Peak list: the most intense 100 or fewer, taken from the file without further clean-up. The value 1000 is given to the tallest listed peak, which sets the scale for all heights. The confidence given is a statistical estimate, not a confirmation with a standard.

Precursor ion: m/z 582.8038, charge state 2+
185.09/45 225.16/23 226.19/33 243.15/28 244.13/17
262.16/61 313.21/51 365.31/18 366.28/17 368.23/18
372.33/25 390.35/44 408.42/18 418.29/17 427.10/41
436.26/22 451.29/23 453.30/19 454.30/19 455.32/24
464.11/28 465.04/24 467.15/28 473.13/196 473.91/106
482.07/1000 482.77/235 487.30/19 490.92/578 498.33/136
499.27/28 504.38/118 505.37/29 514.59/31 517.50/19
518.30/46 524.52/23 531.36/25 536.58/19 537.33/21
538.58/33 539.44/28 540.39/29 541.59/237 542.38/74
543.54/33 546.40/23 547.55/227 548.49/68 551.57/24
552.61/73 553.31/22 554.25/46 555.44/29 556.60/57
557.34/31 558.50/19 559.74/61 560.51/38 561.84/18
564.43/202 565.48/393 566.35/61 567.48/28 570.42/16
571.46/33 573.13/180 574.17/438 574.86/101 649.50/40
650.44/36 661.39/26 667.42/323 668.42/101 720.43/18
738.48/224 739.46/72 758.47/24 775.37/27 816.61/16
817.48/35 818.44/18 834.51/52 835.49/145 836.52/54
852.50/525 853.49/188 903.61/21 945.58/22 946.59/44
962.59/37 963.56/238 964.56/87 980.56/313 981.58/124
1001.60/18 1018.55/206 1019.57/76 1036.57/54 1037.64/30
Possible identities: {"AIQNAYNKDK": 0.99}
Share of listed intensity explained: 51%; Cleavages seen: 9 of 9; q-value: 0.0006; From protein: Trigger factor (tig, A0A1M6FL79); Residues: 27-36; Protein's organism: Butyrivibrio fibrisolvens; Residues whose order the peaks leave open: none
Marked peaks: 262.16 y2 | 313.21 b3 | 372.33 y3-H2O | 390.35 y3 | 490.92 y8^2 | 498.33 b5 | 499.27 b5 M+1 | 504.38 y4 | 505.37 y4 M+1 | 547.55 y9^2 | 574.17 precursor-H2O^2 | 649.50 y5-H2O | 661.39 b6 | 667.42 y5 | 668.42 y5 M+1 | 738.48 y6 | 739.46 y6 M+1 | 758.47 b7-NH3 | 775.37 b7 | 834.51 y7-H2O | 835.49 y7-NH3 | 836.52 y7-NH3 M+1 | 852.50 y7 | 853.49 y7 M+1 | 903.61 b8 | 962.59 y8-H2O | 963.56 y8-NH3 | 964.56 y8-NH3 M+1 | 980.56 y8 | 981.58 y8 M+1 | 1018.55 b9 | 1019.57 b9 M+1

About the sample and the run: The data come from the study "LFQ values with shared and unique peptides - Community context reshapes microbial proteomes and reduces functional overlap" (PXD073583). Experimental condition: medium: YCFA medium. The protein sample was treated with trypsin for digestion. The peptide ions were fragmented by CID. Fragments were measured at unit resolution, so match them within 0.5 m/z.